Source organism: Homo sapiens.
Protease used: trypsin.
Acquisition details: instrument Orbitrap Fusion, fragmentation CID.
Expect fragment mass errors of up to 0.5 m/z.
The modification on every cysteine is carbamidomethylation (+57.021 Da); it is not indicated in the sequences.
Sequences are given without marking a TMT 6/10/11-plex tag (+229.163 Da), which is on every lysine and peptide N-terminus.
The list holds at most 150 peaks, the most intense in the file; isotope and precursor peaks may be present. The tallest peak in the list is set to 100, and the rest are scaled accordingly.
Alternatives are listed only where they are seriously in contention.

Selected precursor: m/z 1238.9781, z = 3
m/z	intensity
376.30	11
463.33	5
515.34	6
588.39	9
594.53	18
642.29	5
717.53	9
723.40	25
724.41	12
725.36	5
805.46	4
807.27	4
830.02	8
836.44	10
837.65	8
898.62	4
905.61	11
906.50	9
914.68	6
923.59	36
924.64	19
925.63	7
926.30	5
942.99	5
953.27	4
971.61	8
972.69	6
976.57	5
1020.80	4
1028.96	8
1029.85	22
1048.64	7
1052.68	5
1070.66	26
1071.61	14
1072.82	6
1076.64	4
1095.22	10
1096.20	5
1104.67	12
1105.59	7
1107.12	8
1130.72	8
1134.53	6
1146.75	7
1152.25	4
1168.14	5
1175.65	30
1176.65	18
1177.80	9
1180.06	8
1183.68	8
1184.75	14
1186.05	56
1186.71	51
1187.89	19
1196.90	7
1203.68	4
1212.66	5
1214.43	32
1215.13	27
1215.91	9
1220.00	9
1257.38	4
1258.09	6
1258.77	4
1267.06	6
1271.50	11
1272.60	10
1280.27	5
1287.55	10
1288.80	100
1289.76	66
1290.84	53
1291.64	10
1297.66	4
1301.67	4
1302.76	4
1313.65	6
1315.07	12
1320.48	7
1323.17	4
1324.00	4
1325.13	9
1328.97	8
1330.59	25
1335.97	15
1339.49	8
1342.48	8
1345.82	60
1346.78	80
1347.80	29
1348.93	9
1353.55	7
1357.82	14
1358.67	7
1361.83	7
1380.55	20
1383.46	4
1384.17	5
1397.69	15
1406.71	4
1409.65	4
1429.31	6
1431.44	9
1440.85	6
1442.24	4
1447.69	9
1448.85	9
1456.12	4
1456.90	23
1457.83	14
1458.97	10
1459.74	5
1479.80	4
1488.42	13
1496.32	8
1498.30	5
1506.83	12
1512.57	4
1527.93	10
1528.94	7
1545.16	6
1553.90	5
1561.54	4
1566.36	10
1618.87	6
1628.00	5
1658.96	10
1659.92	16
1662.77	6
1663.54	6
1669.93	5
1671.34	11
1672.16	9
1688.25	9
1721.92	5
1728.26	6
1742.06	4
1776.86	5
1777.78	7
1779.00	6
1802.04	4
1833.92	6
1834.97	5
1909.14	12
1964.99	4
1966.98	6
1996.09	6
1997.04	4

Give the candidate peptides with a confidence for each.
#1 TAIAMGMAQALGPDTPFTAIAGSEIFSLEMSK [99%]

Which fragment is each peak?
376.30 y1; 463.33 y2; 515.34 b3; 588.39 b10^2; 594.53 y3; 717.53 b5; 723.40 y4; 724.41 y4 M+1; 830.02 b15^2; 836.44 y5; 905.61 b7; 923.59 y6; 924.64 y6 M+1; 976.57 b8; 1052.68 y7-18; 1070.66 y7; 1071.61 y7 M+1; 1104.67 b9; 1105.59 b9 M+1; 1175.65 b10; 1176.65 b10 M+1; 1183.68 y8; 1186.05 y20^2; 1214.43 y21^2; 1288.80 b11; 1289.76 b11 M+1; 1345.82 b12; 1431.44 b27-18^2; 1456.90 y11; 1457.83 y11 M+1; 1527.93 y12; 1528.94 y12 M+1; 1561.54 b29^2; 1658.96 b15

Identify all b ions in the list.
b3, b5, b7, b8, b9, b10, b11, b12, b15 and b29.